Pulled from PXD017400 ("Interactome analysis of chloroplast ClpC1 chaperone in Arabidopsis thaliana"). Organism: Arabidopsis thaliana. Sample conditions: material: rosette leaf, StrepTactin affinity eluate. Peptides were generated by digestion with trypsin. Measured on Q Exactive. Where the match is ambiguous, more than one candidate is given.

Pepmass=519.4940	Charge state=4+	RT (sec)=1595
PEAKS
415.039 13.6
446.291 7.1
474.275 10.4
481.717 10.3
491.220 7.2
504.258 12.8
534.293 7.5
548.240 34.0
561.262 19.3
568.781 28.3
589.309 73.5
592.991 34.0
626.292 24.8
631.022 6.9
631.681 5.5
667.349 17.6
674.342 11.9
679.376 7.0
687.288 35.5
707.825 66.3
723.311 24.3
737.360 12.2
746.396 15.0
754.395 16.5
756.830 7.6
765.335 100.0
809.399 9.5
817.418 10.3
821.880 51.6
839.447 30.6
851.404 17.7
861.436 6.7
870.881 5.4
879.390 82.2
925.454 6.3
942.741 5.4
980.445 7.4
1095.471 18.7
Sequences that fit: no peptide assigned
Observed mass: 2073.947 Da